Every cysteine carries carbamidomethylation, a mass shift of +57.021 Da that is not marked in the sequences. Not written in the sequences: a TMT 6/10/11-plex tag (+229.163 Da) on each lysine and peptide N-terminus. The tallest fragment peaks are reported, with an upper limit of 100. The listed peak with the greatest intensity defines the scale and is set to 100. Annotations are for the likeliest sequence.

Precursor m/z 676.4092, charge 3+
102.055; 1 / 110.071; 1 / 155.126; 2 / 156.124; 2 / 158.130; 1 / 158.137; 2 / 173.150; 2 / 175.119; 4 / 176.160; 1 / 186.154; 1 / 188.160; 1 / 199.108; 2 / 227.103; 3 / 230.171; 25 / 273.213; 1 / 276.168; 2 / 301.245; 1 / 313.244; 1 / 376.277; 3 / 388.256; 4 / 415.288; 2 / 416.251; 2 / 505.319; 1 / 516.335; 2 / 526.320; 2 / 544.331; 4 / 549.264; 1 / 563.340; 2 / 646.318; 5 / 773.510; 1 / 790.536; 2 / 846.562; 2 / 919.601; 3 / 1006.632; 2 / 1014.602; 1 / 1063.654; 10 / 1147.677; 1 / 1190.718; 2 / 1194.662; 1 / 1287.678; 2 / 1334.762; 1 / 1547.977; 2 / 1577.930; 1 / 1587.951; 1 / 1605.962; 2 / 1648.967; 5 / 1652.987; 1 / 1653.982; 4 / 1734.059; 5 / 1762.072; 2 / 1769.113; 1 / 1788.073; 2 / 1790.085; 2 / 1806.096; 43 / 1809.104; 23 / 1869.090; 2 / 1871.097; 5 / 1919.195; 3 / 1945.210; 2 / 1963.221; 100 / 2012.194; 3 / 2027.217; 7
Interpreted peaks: 376.277: y(1), 505.319: y(2), 919.601: y(4), 1006.632: y(5), 416.251: b(1), 773.510: b(2), 1190.718: y(7)-CH4SO, 1547.977: y(8)-CH4SO, 1587.951: b(8)-CH4SO, 388.256: a(1), 846.562: a(3), 2027.217: precursor, 102.055: Imm-E, 230.171: intact tag
Putative peptide: WKTM(+15.99)SGKEK (prob. 90%)
Bond coverage: 6 of 8 | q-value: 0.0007 | Order not fixed by the main ion series: T3-M4, G6-K7

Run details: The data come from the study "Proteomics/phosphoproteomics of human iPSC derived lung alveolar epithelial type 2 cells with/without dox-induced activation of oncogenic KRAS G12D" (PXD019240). Biological source: Homo sapiens. Sample conditions: strain: iPSC line with NKX2-1 GFP and SFTPC tdTomato reporters; material: iPSC-derived alveolar epithelial type 2 cells; genotype: doxycycline-inducible KRAS G12D in AAVS1; extract: whole proteome; tmt mix: doxycycline vs vehicle. Peptides were produced with trypsin as the protease. The measurements were made on Q Exactive HF-X. The peak lists were processed by MaxQuant, which moves fragments of known charge to their 1+ m/z.